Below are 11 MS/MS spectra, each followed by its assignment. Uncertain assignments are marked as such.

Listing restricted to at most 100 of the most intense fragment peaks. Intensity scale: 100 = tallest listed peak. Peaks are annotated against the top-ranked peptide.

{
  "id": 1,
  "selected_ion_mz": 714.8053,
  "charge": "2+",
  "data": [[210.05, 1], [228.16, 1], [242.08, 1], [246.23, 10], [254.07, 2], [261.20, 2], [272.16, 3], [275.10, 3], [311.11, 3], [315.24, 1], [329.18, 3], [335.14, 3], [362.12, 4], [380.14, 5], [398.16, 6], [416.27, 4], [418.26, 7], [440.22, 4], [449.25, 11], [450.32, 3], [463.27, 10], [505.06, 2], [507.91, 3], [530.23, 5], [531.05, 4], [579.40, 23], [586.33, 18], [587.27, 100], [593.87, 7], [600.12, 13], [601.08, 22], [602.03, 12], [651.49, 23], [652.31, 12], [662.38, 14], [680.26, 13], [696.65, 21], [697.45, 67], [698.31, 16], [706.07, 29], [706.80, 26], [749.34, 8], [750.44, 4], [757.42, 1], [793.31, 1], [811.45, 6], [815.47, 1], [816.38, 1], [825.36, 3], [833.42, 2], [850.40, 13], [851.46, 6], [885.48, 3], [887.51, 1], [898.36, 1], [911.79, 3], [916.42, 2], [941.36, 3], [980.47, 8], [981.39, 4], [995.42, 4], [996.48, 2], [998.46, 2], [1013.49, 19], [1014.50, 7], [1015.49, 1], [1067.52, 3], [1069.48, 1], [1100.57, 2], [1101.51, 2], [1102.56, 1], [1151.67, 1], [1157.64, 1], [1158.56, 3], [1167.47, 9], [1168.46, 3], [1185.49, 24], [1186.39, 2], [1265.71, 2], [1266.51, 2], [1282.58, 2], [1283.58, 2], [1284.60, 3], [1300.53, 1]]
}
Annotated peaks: b2-H2O 254.07, y2 261.20, b2 272.16, b3-H2O 311.11, b3 329.18, y3 362.12, b4-H2O 398.16, b4 416.27, y4 449.25, y4 M+1 450.32, y10++ or b5 579.40, y5 586.33, b6-H2O 662.38, b6 680.26, precursor-H2O++ 706.07, y6 749.34, y6 M+1 750.44, b7-H2O 825.36, y7 850.40, y7 M+1 851.46, b8 980.47, b8 M+1 981.39, y8-H2O 995.42, y8 1013.49, y8 M+1 1014.50, b9 1067.52, y9 1100.57, b10 1168.46, b11 1282.58, b11 M+1 1283.58
Ranked matches:
1) [Formyl]-QDGSYTYHSTNK	0.85
Formula: C60H85N17O24; Intensity explained: 33%; Protein match: Actin-like protein ARP9 (ARP9, Q05123)

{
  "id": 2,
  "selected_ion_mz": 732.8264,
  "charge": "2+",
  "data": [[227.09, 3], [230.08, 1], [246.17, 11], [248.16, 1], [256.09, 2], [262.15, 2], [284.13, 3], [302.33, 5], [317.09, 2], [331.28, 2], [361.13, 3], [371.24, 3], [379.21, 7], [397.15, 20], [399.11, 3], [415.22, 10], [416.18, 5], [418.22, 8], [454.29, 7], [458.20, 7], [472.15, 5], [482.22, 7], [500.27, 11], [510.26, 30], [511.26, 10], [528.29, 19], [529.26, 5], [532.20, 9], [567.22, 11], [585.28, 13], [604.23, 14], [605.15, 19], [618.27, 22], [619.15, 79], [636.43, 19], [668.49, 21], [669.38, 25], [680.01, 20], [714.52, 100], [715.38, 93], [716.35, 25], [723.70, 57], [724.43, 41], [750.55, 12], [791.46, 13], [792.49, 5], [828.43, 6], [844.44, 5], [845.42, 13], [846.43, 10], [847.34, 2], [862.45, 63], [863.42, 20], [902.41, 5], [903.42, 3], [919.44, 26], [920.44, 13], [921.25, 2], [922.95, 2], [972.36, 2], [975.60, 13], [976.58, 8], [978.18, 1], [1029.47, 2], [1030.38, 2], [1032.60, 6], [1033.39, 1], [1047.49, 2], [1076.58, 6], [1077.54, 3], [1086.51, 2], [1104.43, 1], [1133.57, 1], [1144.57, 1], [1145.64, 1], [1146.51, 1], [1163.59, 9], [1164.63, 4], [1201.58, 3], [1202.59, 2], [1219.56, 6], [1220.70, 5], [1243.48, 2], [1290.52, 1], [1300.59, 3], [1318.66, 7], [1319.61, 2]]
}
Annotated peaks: y2 246.17, b2-H2O 284.13, b2 302.33, b3-H2O 371.24, y4 418.22, b4-H2O 472.15, y5 532.20, b5-H2O 585.28, y6 619.15, y12++ 668.49, precursor-H2O++ 723.70, b7-H2O 828.43, y8-H2O 844.44, y8-NH3 845.42, y8 862.45, y8 M+1 863.42, y9 975.60, y9 M+1 976.58, b9 1047.49, b10-H2O 1086.51, y11 1163.59, y11 M+1 1164.63, b11-H2O 1201.58, b11 1219.56, b11 M+1 1220.70, b12-H2O 1300.59
Ranked matches:
1) ED[Carbamidomethyl]STIQDSNGDVK	0.50
2) E[Carbamidomethyl]DSTIQDSNGDVK	0.15
3) [Carbamidomethyl]-EDSTIQDSNGDVK	0.05
4) EDSTIQD[Carbamidomethyl]SNGDVK	0.05
Positional isomers that this scan does not fully resolve.

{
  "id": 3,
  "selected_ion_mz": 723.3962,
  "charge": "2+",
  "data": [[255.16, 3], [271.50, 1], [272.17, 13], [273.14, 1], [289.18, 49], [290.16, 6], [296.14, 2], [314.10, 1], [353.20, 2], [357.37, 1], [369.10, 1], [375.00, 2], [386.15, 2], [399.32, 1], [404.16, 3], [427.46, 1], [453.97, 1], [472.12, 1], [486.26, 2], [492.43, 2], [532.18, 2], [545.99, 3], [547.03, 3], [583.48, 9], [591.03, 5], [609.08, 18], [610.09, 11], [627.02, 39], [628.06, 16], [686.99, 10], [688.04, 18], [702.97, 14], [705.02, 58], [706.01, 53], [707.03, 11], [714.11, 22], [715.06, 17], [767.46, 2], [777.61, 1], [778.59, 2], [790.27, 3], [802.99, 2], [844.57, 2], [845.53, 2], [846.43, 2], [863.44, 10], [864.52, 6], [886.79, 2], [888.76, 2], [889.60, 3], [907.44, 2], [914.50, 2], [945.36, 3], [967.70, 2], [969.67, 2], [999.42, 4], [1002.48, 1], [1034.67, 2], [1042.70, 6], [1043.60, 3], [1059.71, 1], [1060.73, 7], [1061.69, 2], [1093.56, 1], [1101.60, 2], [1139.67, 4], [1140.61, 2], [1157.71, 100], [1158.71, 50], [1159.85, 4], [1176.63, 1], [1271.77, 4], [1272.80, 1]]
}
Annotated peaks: y2-NH3 272.17, y2 289.18, y3 404.16, y4 532.18, b5 583.48, b7 767.46, y7-NH3 846.43, y7 863.44, y7 M+1 864.52, b8 914.50, b9 1042.70, b9 M+1 1043.60, b10-H2O 1139.67, b10 1157.71, b10 M+1 1158.71, b11 1271.77, b11 M+1 1272.80
Ranked matches:
1) ISLLRPSFQN[Deamidated]NR	0.99
Formula: C63H104N20O19; Intensity explained: 41%; Protein match: SWI/SNF global transcription activator complex subunit SWP82 (SWP82, P43554)

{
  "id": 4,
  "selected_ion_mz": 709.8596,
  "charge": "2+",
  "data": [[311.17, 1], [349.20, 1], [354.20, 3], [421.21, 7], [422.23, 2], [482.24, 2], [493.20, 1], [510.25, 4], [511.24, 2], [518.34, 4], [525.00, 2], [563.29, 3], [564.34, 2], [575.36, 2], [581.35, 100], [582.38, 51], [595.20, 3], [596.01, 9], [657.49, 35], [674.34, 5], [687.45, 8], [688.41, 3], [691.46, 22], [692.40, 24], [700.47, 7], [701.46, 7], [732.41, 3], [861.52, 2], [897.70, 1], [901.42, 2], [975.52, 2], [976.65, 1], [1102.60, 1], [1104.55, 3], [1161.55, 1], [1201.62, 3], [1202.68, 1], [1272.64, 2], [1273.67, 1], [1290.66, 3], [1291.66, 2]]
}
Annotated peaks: y5 518.34, y10++ 581.35, b5 687.45, b5 M+1 688.41, y7 732.41, b7 901.42, y9 975.52, y9 M+1 976.65, b9 1102.60, b10 1201.62, b10 M+1 1202.68, y11 1290.66, y11 M+1 1291.66
Ranked matches:
1) KEE[Carbamidomethyl]NETISNVAK	0.40
2) KE[Carbamidomethyl]ENETISNVAK	0.30
Positional isomers that this scan does not fully resolve.

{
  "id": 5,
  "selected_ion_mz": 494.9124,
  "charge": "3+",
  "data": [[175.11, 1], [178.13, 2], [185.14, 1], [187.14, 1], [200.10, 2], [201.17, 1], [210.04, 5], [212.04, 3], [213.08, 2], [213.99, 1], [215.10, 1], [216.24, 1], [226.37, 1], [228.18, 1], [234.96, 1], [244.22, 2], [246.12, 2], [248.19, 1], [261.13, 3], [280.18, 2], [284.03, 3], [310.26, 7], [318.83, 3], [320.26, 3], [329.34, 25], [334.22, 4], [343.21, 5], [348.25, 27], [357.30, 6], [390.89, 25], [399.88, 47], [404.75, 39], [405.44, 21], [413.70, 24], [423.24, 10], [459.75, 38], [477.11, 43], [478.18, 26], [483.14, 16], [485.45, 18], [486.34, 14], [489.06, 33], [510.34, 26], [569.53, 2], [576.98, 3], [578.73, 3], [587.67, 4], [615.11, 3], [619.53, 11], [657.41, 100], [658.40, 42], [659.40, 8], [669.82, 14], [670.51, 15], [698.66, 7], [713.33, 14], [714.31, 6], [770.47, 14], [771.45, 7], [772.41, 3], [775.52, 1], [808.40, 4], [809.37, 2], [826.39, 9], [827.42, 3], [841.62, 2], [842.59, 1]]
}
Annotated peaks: b3 246.12, y2 310.26, y5++ 329.34, b7-H2O++ 348.25, b7++ 357.30, b8-H2O++ 404.75, b8++ 413.70, y3 423.24, precursor-H2O+++ 489.06, y4 510.34, y10++ 619.53, y5 657.41, y5 M+1 658.40, y11++ 669.82, b7 713.33, b7 M+1 714.31, y6 770.47, y6 M+1 771.45, b8-H2O 808.40, b8-H2O M+1 809.37, b8 826.39, b8 M+1 827.42
Ranked matches:
1) SGTSH[Carbamidomethyl]DAIFSIYK	0.40
2) SGTSHD[Carbamidomethyl]AIFSIYK	0.35
Positional isomers that this scan does not fully resolve.

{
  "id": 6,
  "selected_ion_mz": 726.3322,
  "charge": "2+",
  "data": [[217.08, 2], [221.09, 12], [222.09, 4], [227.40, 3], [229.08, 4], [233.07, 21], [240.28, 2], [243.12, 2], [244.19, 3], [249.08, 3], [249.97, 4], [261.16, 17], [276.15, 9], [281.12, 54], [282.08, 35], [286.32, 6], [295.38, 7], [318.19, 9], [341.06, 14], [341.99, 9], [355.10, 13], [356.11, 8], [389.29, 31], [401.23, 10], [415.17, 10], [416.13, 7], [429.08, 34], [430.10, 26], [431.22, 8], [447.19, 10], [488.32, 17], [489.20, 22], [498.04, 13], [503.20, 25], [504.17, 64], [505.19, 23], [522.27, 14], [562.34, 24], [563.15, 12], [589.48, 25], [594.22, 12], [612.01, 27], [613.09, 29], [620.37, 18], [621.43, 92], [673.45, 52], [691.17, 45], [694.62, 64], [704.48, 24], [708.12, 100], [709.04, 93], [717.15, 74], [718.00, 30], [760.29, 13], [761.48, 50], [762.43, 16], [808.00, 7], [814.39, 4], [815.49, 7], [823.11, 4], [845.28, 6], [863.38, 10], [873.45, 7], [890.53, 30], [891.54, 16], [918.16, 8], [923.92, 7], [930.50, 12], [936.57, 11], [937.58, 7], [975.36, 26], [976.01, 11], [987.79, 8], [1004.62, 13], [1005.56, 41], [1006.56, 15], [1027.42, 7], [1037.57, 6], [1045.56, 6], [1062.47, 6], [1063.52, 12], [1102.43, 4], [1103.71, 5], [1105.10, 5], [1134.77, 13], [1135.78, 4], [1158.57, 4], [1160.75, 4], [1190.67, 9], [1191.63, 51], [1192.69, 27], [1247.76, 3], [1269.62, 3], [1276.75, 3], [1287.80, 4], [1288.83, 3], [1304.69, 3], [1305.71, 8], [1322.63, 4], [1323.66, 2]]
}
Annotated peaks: b2-H2O 243.12, b2-NH3 244.19, b2 261.16, y2 276.15, b3 318.19, y3 389.29, b4 447.19, y4 488.32, b5 562.34, b5 M+1 563.15, y5 589.48, y6 704.48, precursor-H2O++ 717.15, y7 761.48, y7 M+1 762.43, b8-H2O 845.28, b8 863.38, y8-NH3 873.45, y8 890.53, y8 M+1 891.54, y9 1005.56, y9 M+1 1006.56, b10-H2O 1045.56, b10 1063.52, b11-H2O 1158.57, y11 1191.63, y11 M+1 1192.69, y12 1304.69, b12 1305.71
Ranked matches:
1) M[Oxidation]LGEDEGN[Deamidated]TVLEK	0.99
Formula: C59H98N14O26S; Intensity explained: 31%; Protein match: SWI/SNF global transcription activator complex subunit SWP82 (SWP82, P43554)

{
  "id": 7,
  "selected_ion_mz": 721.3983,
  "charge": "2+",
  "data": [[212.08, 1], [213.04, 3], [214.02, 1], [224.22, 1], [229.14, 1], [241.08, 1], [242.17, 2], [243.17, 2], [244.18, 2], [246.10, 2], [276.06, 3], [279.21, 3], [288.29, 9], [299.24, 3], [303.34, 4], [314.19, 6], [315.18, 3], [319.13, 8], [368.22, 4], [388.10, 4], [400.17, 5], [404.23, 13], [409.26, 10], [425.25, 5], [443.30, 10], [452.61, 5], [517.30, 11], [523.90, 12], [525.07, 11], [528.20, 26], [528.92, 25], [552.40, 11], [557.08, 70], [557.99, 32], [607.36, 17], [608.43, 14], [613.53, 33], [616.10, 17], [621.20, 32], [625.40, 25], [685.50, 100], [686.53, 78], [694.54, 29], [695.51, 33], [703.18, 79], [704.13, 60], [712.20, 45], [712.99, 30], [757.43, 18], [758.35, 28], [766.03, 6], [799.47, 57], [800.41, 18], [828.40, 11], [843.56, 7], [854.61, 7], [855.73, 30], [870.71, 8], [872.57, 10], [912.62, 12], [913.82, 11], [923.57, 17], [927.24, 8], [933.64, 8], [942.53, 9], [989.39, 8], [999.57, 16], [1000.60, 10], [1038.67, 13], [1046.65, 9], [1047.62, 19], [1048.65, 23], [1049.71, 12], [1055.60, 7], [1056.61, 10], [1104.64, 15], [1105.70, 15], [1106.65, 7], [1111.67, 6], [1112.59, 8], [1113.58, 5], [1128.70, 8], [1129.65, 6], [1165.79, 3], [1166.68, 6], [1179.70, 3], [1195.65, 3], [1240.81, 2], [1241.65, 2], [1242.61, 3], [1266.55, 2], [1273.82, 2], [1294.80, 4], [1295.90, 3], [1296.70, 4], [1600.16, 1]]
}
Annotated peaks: y2 276.06, b3 314.19, y7++ 400.17, y3 404.23, b4-H2O 425.25, b4 443.30, y4 517.30, y11++ 621.20, b6-H2O 625.40, y6 685.50, precursor-H2O++ 712.20, b7 757.43, y7 799.47, y7 M+1 800.41, b8 854.61, y8 912.62, y9 999.57, y9 M+1 1000.60, b10 1038.67, y10-NH3 1111.67, y10 1128.70, y10 M+1 1129.65, b11 1166.68, y11 1241.65
Ranked matches:
1) SILQ[Deamidated]SLNPALQEK	0.99
Formula: C63H108N16O22; Intensity explained: 31%; Protein match: SWI/SNF chromatin-remodeling complex subunit SWI1 (SWI1, P09547)

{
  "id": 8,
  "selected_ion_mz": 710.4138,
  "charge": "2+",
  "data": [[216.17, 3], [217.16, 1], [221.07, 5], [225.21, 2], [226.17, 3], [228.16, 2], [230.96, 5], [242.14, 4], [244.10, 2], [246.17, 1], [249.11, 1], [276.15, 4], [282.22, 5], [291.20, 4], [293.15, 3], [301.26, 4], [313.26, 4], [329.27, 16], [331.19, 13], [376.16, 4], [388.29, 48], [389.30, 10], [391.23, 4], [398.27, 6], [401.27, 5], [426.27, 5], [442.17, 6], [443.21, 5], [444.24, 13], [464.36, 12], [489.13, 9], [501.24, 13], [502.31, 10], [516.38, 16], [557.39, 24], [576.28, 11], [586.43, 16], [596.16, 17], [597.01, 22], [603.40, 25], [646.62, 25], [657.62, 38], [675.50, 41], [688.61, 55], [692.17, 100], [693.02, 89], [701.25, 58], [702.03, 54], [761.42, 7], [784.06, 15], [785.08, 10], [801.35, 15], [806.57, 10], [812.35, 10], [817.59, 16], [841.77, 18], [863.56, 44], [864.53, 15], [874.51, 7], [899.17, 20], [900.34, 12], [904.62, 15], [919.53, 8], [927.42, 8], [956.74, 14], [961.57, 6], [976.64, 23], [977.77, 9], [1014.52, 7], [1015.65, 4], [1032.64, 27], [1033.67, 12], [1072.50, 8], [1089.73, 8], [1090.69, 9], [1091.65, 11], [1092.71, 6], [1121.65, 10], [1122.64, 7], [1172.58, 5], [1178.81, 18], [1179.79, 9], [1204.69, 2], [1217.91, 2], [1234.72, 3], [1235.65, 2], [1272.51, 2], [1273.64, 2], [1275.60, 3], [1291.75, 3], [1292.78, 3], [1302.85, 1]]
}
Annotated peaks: y2-H2O 216.17, b2-NH3 225.21, b2 242.14, a3 301.26, y3-H2O 313.26, b3 329.27, y3 331.19, b4-H2O 426.27, b4 444.24, y8++ 489.13, y4 516.38, b5 557.39, y5-NH3 586.43, y5 603.40, y11++ 646.62, precursor-H2O++ 701.25, b7 817.59, y7 863.56, y7 M+1 864.53, b8 904.62, y8 976.64, y8 M+1 977.77, b9 1089.73, y9 1091.65, y9 M+1 1092.71, y10 1178.81, y10 M+1 1179.79, y11 1291.75, y11 M+1 1292.78
Ranked matches:
1) KLSDIFLSK[Carbamidomethyl]PSK	0.50
2) KLSDIFLSKPSK[Carbamidomethyl]	0.10
Positional isomers that this scan does not fully resolve.

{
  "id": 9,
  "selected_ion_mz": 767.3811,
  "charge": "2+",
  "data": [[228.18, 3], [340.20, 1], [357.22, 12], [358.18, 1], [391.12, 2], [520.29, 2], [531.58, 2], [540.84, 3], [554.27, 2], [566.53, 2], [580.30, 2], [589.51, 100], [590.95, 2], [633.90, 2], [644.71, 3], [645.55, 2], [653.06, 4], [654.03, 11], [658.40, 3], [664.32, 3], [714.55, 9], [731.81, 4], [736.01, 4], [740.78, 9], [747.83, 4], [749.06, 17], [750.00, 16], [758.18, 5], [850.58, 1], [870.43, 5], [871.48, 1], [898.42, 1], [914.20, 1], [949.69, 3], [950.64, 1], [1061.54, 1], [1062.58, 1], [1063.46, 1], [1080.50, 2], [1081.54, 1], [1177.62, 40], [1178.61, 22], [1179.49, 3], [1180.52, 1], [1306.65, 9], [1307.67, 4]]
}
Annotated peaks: b2 228.18, b3-NH3 340.20, b3 357.22, b3 M+1 358.18, y9++ 540.84, y4 554.27, y10++ 589.51, y11++ 654.03, y7 870.43, y7 M+1 871.48, y9 1080.50, y9 M+1 1081.54, y10 1177.62, y10 M+1 1178.61, y11 1306.65, y11 M+1 1307.67
Ranked matches:
1) NIEPPLTSQYS[Formyl]TR	0.50
2) NIEPPLTSQYST[Formyl]R	0.35
Positional isomers that this scan does not fully resolve.
Protein match: SWI/SNF complex subunit SWI3 (SWI3, P32591)

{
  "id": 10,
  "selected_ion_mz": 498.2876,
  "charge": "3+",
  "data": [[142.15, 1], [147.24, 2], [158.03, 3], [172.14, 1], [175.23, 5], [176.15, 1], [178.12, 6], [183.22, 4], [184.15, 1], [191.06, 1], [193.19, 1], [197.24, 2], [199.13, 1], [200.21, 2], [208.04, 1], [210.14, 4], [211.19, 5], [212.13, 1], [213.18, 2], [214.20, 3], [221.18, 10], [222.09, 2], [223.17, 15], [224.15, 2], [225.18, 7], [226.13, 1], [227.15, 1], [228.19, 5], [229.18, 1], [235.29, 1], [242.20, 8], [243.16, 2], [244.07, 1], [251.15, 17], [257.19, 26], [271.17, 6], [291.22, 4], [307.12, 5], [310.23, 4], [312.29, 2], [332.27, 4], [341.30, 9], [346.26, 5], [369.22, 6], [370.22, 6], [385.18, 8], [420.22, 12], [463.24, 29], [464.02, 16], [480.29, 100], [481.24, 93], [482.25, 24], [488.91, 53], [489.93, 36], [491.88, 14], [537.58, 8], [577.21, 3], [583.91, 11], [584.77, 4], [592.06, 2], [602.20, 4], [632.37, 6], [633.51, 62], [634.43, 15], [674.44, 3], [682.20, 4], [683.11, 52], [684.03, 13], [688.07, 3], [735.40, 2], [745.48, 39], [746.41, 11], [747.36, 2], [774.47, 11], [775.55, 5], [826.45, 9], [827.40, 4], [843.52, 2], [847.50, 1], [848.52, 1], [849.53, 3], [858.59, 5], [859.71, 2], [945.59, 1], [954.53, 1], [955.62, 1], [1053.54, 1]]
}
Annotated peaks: b2-H2O 210.14, b6+++ 223.17, b2 228.19, y3 291.22, b3-NH3 310.23, y4 420.22, b9++ 537.58, y10++ 583.91, y11++ 633.51, y12++ 683.11, y7 826.45, y7 M+1 827.40
Ranked matches:
1) KVVIVKPHD[Carbamidomethyl]EGSK	0.50
2) KVVIVKPH[Carbamidomethyl]DEGSK	0.20
Positional isomers that this scan does not fully resolve.

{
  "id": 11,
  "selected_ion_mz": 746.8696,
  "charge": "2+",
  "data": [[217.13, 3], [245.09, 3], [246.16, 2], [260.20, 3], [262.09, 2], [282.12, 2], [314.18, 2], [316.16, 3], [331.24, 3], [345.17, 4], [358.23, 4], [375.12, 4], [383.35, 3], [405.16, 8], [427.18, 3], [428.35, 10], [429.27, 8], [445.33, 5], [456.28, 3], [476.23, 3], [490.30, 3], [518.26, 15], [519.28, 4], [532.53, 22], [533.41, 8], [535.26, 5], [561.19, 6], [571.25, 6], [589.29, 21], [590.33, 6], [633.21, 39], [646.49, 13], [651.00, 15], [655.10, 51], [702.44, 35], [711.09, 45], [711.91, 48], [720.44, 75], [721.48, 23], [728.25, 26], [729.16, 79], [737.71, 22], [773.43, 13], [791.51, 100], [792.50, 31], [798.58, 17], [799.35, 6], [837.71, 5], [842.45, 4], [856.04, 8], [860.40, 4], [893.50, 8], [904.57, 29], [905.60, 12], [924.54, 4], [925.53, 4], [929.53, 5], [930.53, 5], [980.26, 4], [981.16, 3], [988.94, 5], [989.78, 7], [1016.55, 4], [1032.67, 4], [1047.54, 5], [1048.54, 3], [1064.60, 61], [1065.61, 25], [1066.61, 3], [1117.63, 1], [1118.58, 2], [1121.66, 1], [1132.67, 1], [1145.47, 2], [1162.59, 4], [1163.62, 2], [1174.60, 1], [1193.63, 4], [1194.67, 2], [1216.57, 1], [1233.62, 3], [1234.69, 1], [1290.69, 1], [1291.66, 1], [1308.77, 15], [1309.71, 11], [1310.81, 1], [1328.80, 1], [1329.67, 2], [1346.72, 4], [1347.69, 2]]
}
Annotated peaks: y2 260.20, b3-H2O 282.12, y3-NH3 314.18, y3 331.24, y4-NH3 428.35, b4 429.27, y4 445.33, b5-H2O 571.25, b5 589.29, b5 M+1 590.33, y12++ 655.10, b6 702.44, y7 720.44, y7 M+1 721.48, precursor-H2O++ 737.71, b7 773.43, y8 791.51, y8 M+1 792.50, b8-H2O 842.45, b8 860.40, y9 904.57, y9 M+1 905.60, y10-NH3 1047.54, b10 1048.54, y10 1064.60, y10 M+1 1065.61, b11 1162.59, b11 M+1 1163.62, y11 1193.63, y11 M+1 1194.67, b12-NH3 1216.57, b12 1233.62, b12 M+1 1234.69, y12-H2O 1290.69, y12 1308.77, y12 M+1 1309.71, b13-NH3 1329.67, b13 1346.72, b13 M+1 1347.69
Ranked matches:
1) ALN[Deamidated]EC[Carbamidomethyl]IASTSNALK	0.98
Formula: C61H105N17O24S; Intensity explained: 56%; Protein match: Transcription regulatory protein SNF12 (SNF12, P53628)

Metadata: Origin (species): Saccharomyces cerevisiae. Digested with trypsin. Data acquired on Orbitrap Fusion. Fragment tolerance: 0.5 m/z.